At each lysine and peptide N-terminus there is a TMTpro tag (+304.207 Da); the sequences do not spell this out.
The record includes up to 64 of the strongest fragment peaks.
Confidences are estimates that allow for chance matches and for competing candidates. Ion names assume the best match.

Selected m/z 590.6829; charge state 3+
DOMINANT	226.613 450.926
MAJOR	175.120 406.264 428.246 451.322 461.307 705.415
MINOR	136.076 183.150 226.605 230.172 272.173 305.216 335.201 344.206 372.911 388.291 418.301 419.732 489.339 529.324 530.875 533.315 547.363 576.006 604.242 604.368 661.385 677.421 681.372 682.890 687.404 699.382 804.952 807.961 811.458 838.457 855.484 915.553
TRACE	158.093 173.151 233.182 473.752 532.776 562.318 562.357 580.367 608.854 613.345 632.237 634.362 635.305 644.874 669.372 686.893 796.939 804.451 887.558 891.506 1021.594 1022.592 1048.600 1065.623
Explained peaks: 158.093 y1-NH3 | 175.120 y1 | 305.216 whole tag | 406.264 b1 | 419.732 y7-NH3²⁺ | 428.246 y7²⁺ | 529.324 y4 | 533.315 y9²⁺ | 604.368 b3 | 613.345 y5-NH3 | 634.362 y11²⁺ | 677.421 a4 | 681.372 internal-PQTPTR | 682.890 y12²⁺ | 687.404 b4-H2O | 705.415 b4 | 838.457 y7-NH3 | 855.484 y7 | 887.558 a6 | 915.553 b6 | 1048.600 y9-NH3 | 1065.623 y9
Interpretation: TPTTPLPQTPTRR
Certainty: very high
Modifications: only the fixed ones | Elemental formula: C71[13C]7H133N21[15N]2O23 | Calculated mass: 1769.0120 Da | Intensity explained: 40% | From protein: Fibroblast growth factor receptor substrate 2 (Frs2, Q8C180) | Position in protein: 455-467 | Observed mass: 1769.027 Da

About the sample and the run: The sample analysed here came from Mus musculus. Peptides were produced with trypsin as the protease. The measurements used Orbitrap Exploris 480 as the mass spectrometer and HCD for fragmentation.